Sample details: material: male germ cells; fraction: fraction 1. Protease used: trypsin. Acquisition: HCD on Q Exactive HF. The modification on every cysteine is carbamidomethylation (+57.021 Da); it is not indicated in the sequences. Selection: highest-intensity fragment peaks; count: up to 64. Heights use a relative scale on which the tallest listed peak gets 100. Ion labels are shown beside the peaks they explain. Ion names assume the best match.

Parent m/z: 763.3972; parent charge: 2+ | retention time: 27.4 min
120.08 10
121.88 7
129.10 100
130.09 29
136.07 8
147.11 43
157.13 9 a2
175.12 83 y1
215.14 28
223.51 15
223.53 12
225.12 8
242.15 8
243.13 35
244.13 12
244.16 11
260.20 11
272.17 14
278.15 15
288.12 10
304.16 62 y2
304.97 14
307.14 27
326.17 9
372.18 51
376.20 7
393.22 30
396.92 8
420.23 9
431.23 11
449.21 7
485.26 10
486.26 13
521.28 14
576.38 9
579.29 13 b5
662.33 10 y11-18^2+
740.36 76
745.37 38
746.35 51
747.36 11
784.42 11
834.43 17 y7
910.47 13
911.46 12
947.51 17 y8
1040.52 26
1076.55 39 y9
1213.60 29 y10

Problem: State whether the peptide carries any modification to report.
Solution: Modifications to report: none.

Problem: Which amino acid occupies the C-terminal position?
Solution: Arginine [R].

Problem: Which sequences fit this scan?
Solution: AIQHEISSLKDER (0.99)

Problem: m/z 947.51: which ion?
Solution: The signal at m/z 947.51 is annotated y8: the last 8 residues (ISSLKDER), charge 1+.

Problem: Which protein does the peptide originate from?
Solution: Isoform PLEC-1E,2A of Plectin (Plec, Q9QXS1-11), residues 6 to 18.